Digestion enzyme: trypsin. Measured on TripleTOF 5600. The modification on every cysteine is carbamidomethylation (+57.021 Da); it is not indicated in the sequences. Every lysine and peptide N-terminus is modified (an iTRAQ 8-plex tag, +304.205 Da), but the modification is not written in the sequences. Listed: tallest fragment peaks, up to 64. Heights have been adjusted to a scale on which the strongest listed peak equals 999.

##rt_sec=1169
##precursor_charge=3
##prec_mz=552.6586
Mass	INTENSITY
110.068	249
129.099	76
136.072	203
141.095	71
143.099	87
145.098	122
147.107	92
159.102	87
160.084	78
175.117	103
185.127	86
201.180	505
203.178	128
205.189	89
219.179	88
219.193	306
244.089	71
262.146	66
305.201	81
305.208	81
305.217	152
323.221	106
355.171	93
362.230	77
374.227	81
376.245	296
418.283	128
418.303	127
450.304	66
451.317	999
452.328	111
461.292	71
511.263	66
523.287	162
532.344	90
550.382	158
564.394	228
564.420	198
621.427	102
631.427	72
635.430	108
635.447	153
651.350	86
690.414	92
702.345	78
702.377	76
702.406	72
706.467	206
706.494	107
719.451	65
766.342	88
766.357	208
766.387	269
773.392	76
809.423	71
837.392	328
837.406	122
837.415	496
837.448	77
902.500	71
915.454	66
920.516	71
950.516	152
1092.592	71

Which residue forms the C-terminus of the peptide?
Residue: lysine (K).

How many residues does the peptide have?
The peptide is 10 residues long.

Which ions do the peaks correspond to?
{"451.317": "y1", "564.394": "y2", "635.447": "y3", "706.467": "y4", "376.245": "b1", "523.287": "b2", "651.350": "b3", "766.357": "b4", "837.406": "b5"}

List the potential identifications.
  AM[Oxidation]QDALAALK (confidence 0.99)

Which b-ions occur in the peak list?
b1, b2, b3, b4 and b5.